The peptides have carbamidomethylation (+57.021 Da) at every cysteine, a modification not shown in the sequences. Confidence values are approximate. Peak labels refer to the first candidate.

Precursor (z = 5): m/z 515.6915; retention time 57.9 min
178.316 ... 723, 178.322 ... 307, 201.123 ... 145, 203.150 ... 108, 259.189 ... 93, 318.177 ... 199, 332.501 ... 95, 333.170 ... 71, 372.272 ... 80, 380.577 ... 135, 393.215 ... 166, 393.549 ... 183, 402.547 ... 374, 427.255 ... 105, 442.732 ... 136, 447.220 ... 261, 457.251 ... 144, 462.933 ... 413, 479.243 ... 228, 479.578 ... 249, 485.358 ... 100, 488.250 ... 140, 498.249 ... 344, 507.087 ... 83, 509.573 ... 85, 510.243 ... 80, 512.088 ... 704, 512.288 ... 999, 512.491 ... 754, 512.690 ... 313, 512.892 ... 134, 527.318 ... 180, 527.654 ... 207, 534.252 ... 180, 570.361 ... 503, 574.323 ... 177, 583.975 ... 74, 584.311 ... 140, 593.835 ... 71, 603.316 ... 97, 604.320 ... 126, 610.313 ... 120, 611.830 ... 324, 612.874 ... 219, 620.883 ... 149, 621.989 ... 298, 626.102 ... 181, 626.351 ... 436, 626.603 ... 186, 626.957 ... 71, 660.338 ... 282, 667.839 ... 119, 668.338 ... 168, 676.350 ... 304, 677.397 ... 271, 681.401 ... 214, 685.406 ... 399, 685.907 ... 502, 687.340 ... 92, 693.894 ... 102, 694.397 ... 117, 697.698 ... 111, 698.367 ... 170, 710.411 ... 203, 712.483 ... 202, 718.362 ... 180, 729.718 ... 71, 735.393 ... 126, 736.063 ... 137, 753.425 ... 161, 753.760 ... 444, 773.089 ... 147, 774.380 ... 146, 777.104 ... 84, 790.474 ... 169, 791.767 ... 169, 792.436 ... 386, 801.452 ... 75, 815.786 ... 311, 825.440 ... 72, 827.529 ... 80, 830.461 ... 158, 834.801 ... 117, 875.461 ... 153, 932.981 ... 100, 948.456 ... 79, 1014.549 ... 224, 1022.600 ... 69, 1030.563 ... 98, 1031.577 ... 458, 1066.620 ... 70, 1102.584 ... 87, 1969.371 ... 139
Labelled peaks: 570.361 y10^2, 380.577 y10^3, 620.883 y11^2 +T, 685.406 y12^2 +E, 790.474 y14^2 +PI, 527.318 y14^3, 259.189 z2 +KK, 372.272 z3 +L, 485.358 z4 +I, 712.483 z6 +NI, 612.874 z11^2, 677.397 z12^2 +E, 681.401 z18^3, 710.411 z19^3 +S, 753.425 z20^3 +E, 791.767 z21^3 +D, 498.249 b9^2, 332.501 b9^3, 603.316 b11^2 +PI, 402.547 b11^3, 667.839 b12^2 +E, 718.362 b13^2 +T, 479.243 b13^3, 729.718 b20^3, 203.150 c2 +GK, 318.177 c3 +D, 447.220 c4 +E, 534.252 c5 +S, 442.732 c8^2 +RPP, 611.830 c11^2 +QPI, 676.350 c12^2 +E, 875.461 c16^2, 583.975 c16^3, 621.989 c17^3 +N, 697.698 c19^3 +NI, 1102.584 c20^2 +I, 735.393 c20^3, 773.089 c21^3 +L, 815.786 c22^3 +K, 827.529 z7+H, 512.088 prec-H2O^5, 512.288 prec-NH3^5, 201.123 internal-VT, 479.578 b13^3 iso1, 512.491 prec-NH3^5 iso1, 512.690 prec-NH3^5 iso2, 512.892 prec-NH3^5 iso3, 527.654 y14^3 iso1, 584.311 c16^3 iso1, 668.338 b12^2 iso1, 685.907 y12^2 iso1
Proposed peptide: GKDESRPPQPIETPVTNNIILKK [99%]
Modifications: none
Chemical formula: C113H192N32O36
Calculated monoisotopic mass: 2573.4177 Da
Bond coverage: 15 of 22
Precursor neutral mass: 2573.421 Da
Order not fixed by the main ion series: G1-K2, R6-P8, P10-I11, P14-T16, N18-I19

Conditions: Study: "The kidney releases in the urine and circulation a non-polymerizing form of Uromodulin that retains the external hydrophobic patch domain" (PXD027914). Immunoprecipitation with anti-THP+EHP antibody; urea denaturation, TCEP reduction, chloroacetamide alkylation, PNGase F deglycosylation, trypsin/LysC or chymotrypsin digestion, C18 cleanup; Orbitrap Fusion Lumos (CID or EThcD) or Exploris 480 with FAIMS. The sample: organism: Homo sapiens; method: Orbitrap Fusion Lumos, trypsin digest, EThcD. Cleavage enzyme: trypsin. Acquired with EThcD fragmentation.